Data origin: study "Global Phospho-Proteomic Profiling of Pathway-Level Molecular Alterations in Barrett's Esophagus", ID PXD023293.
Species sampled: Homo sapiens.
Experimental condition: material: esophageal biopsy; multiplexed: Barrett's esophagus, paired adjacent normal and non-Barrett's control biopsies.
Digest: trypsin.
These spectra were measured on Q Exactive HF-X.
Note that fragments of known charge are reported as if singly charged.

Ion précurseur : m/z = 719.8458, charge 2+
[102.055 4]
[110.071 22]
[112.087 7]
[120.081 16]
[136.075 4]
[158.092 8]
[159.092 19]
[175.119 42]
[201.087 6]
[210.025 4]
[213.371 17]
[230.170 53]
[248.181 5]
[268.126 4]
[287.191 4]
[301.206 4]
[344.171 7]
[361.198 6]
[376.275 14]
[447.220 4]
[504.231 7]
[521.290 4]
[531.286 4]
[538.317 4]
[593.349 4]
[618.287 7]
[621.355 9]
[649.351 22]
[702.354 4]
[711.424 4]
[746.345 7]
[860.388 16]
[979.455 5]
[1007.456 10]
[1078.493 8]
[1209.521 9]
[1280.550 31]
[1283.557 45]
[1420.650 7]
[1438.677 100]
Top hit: (tmt)-GC(cam)GNQNFAWR
Probability: 99%
Runners-up: none in contention
Mods: a TMT 6/10/11-plex tag on the N-terminus and carbamidomethylation on C2
Elemental formula: C59[13C]4H92N19[15N]O17S
Calculated mass: 1437.6775 Da
Precursor error: -0.3 ppm
Explained intensity: 57%
Bonds covered: 8 of 9
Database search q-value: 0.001
Source protein: RNA-binding protein EWS (EWSR1, Q01844)
Organism: Homo sapiens
Cleavage: one end was not made by the enzyme
Residues the ladder does not order: G3-N4
Fragment annotation: 175.12: y1 | 361.20: y2 | 287.19: b1 | 447.22: b2 | 618.29: b4 | 746.35: b5 | 860.39: b6 | 1007.46: b7 | 1078.49: b8 | 158.09: y1-NH3 | 344.17: y2-NH3 | 979.46: a7 | 1438.68: prec | 112.09: Imm-R-NH3 | 120.08: Imm-F | 159.09: Imm-W | 230.17: intact tag